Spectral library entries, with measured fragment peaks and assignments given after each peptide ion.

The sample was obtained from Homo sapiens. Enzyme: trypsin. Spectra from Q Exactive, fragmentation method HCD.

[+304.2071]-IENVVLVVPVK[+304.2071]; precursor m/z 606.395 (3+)
> 161.803  0.013
> 169.133  0.146 "internal VP-CO"
> 171.149  0.020
> 185.164  0.064 "internal VL-CO"
> 186.123  0.011
> 197.128  0.046 "internal VP"
> 213.159  0.065 "internal VL"
> 226.081  0.012 "internal EN-H2O"
> 230.170  0.063
> 232.176  0.017
> 233.180  0.019
> 244.091  0.014 "internal EN"
> 274.173  0.016
> 305.213  0.055 "cleaved tag"
> 324.223  0.077 "y3²⁺"
> 331.195  0.057
> 358.218  0.019
> 366.731  0.066
> 380.729  0.207
> 388.286  0.021
> 390.302  0.038 "a1"
> 418.298  0.138 "b1"
> 430.263  0.085
> 450.316  0.023
> 451.319  0.460 "y1"
> 547.340  0.127 "b2"
> 550.387  0.176 "y2"
> 560.371  0.026
> 633.386  0.030 "a3"
> 646.436  0.045
> 647.439  0.815 "y3"
> 660.379  0.042
> 661.382  0.827 "b3"
> 732.455  0.115 "a4"
> 742.440  0.011 "b4-H2O"
> 746.507  0.080 "y4"
> 759.449  0.052
> 760.450  1.000 "b4"
> 831.526  0.026 "a5"
> 845.576  0.011 "y5"
> 858.516  0.032
> 859.518  0.599 "b5"
> 971.601  0.011
> 972.602  0.194 "b6"
> 1071.671  0.022 "b7"
Probability: 0.99

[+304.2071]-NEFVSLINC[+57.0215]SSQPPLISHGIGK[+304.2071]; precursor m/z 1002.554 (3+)
> 101.072  0.116 "Q immonium"
> 110.072  0.351 "H immonium"
> 120.081  0.262 "F immonium"
> 136.076  0.126
> 175.120  0.158
> 183.150  0.154 "internal PL-CO"
> 201.124  0.081 "internal SL"
> 211.145  0.132 "internal PL"
> 225.099  0.112 "internal SH"
> 230.171  0.295
> 233.181  0.082
> 275.082  0.251 "internal NC[+57.0215]"
> 282.121  0.106 "internal SHG"
> 305.215  0.189 "cleaved tag"
> 308.197  0.375 "internal PPL"
> 348.188  0.078
> 388.289  0.094
> 393.287  0.194
> 395.205  0.096 "internal ISHG"
> 397.723  0.101
> 408.258  0.167 "y5²⁺"
> 419.258  0.228 "b1"
> 421.282  0.296 "internal PPLI"
> 432.234  0.345
> 441.239  0.137
> 451.322  0.381 "y1"
> 451.773  0.080 "y6²⁺"
> 488.776  0.199
> 508.315  0.114 "y7²⁺"
> 508.345  0.737 "y2"
> 520.305  0.084 "a2"
> 548.302  0.572 "b2"
> 613.385  0.144 "y9²⁺"
> 617.377  0.109
> 621.427  0.211 "y3"
> 645.374  0.125 "internal PPLISH"
> 661.911  0.753 "y10²⁺"
> 667.375  0.192 "a3"
> 678.449  1.000 "y4"
> 691.360  0.121
> 695.370  0.868 "b3"
> 702.395  0.099
> 766.444  0.117 "a4"
> 794.439  0.845 "b4"
> 815.508  0.471 "y5"
> 863.461  0.566 "b5-H2O"
> 881.471  0.901 "b5"
> 902.541  0.708 "y6"
> 966.560  0.166 "a6"
> 976.546  0.442 "b6-H2O"
> 994.555  0.722 "b6"
> 1015.622  0.180 "y7"
> 1107.640  0.553 "b7"
> 1162.681  0.117
> 1165.692  0.112
> 1166.692  0.134
> 1168.697  0.111
> 1221.683  0.219 "b8"
> 1225.764  0.295 "y9"
> 1322.816  0.595 "y10"
> 1390.531  0.088
> 1683.838  0.081 "b12"
> 1848.791  0.096
> 1849.797  0.124
Probability: 0.99

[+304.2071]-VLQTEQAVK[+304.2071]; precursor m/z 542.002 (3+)
> 101.071  0.334 "Q immonium"
> 102.055  0.247 "E immonium"
> 110.072  0.127
> 136.076  0.028
> 143.118  0.056
> 155.081  0.040
> 167.081  0.068
> 172.108  0.045 "internal QA-CO"
> 175.119  0.033
> 182.092  0.040
> 185.092  0.049
> 195.076  0.074
> 200.103  0.048 "internal QA"
> 203.103  0.107 "internal TE-CO"
> 212.103  0.118 "internal QT-H2O"
> 213.087  0.065 "internal TE-H2O"
> 230.113  0.023 "internal QT"
> 230.170  0.121
> 231.097  0.128 "internal TE"
> 232.176  0.026
> 233.180  0.049
> 240.098  0.117 "internal EQ-H2O"
> 242.150  0.049 "internal LQ"
> 258.108  0.045 "internal EQ"
> 259.187  0.027
> 282.864  0.024
> 305.214  0.178 "cleaved tag"
> 311.135  0.023
> 323.216  0.050
> 325.187  0.042
> 350.737  0.024
> 359.155  0.037 "internal QTE"
> 364.735  0.131
> 366.240  0.053
> 369.262  0.037
> 373.741  0.038
> 376.288  0.226 "a1"
> 388.288  0.050
> 403.278  0.046
> 404.283  1.000 "b1"
> 406.745  0.030
> 415.258  0.036
> 429.256  0.068
> 437.792  0.027
> 450.316  0.042
> 451.320  0.904 "y1"
> 489.372  0.048 "a2"
> 516.363  0.044
> 517.367  0.848 "b2"
> 534.393  0.129
> 550.388  0.470 "y2"
> 617.428  0.071 "a3"
> 621.425  0.254 "y3"
> 644.424  0.024
> 645.425  0.541 "b3"
> 702.446  0.029
> 718.475  0.023 "a4"
> 728.463  0.170 "b4-H2O"
> 732.457  0.085 "y4-NH3"
> 746.472  0.149 "b4"
> 749.485  0.071 "y4"
> 847.523  0.034 "a5"
> 857.507  0.042 "b5-H2O"
> 875.515  0.149 "b5"
Probability: 0.99

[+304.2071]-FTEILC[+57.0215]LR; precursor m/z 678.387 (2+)
> 101.071  0.115
> 102.055  0.109 "E immonium"
> 104.071  0.076
> 110.072  0.312
> 112.087  0.059 "R-NH3 immonium"
> 116.071  0.065
> 120.081  0.378 "F immonium"
> 123.081  0.061
> 136.076  0.190
> 155.070  0.102
> 155.081  0.054
> 158.092  0.091 "y1-NH3"
> 159.091  0.103
> 171.113  0.073
> 175.119  0.425 "y1"
> 181.097  0.074
> 183.113  0.057
> 183.149  0.097
> 184.108  0.077
> 207.113  0.107
> 211.144  0.136
> 212.103  0.138
> 213.087  0.061
> 215.139  0.064
> 219.174  0.153
> 221.128  0.089
> 230.170  0.236
> 231.097  0.081
> 233.180  0.101
> 243.134  0.054
> 246.127  0.060
> 267.682  0.054
> 271.176  0.079 "y2-NH3"
> 274.121  0.064
> 288.202  0.106 "y2"
> 305.214  0.312 "cleaved tag"
> 310.212  0.097
> 321.209  0.181
> 323.225  0.131
> 388.288  0.121
> 404.283  0.078
> 418.299  0.094
> 424.259  0.068
> 424.289  0.069 "a1"
> 431.207  0.060 "y3-NH3"
> 448.232  0.058 "y3"
> 451.320  0.456
> 452.283  0.182 "b1"
> 508.278  0.111
> 522.358  0.086
> 534.358  0.071
> 565.368  0.101
> 593.331  1.000
> 622.393  0.087
> 674.403  0.131 "y5"
> 682.373  0.212 "b3"
> 795.459  0.122 "b4"
> 904.488  0.054 "y7"
> 1181.616  0.052
> 1182.624  0.070
> 1194.630  0.116
> 1195.633  0.308
> 1198.642  0.316
> 1199.646  0.360
Probability: 0.99

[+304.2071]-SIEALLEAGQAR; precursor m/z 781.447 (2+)
> 101.071  0.057 "Q immonium"
> 110.072  0.048
> 112.087  0.050 "R-NH3 immonium"
> 116.071  0.048
> 158.092  0.090 "y1-NH3"
> 175.119  0.424 "y1"
> 186.087  0.063 "internal GQ"
> 229.129  0.121 "y2-NH3"
> 230.170  0.133
> 233.180  0.085
> 243.134  0.087 "internal IE"
> 246.156  0.089 "y2"
> 257.124  0.119 "internal AGQ"
> 305.214  0.133 "cleaved tag"
> 314.171  0.101 "internal IEA"
> 318.071  0.153
> 353.209  0.046
> 357.188  0.046 "y3-NH3"
> 364.252  0.047 "a1"
> 368.156  0.038
> 374.214  0.046 "y3"
> 392.246  0.280 "b1"
> 397.183  0.060
> 409.750  0.064
> 414.209  0.054 "y4-NH3"
> 427.254  0.052 "internal IEAL"
> 431.236  0.109 "y4"
> 451.320  0.047
> 466.293  0.040
> 477.336  0.050 "a2"
> 485.246  0.072 "y5-NH3"
> 502.273  0.677 "y5"
> 505.331  0.105 "b2"
> 631.316  0.088 "y6"
> 634.373  0.228 "b3"
> 705.410  0.418 "b4"
> 744.401  0.128 "y7"
> 772.442  0.045 "prec-H2O²⁺"
> 790.497  0.044 "a5"
> 818.494  0.390 "b5"
> 857.482  0.131 "y8"
> 928.520  0.404 "y9"
> 931.580  0.110 "b6"
> 1057.563  0.213 "y10"
> 1060.619  0.127 "b7"
> 1170.646  0.155 "y11"
> 1257.683  0.110
> 1314.690  0.045
> 1329.708  0.043
> 1330.715  0.059
> 1332.727  0.131
> 1383.731  0.106
> 1386.738  0.087
> 1387.741  0.099
> 1388.745  0.142
> 1389.743  0.149
> 1400.751  0.510
> 1401.752  0.934
> 1404.761  0.532
> 1405.765  0.613
> 1406.767  1.000
> 1430.749  0.057
> 1435.757  0.042
> 1436.754  0.044
Probability: 0.99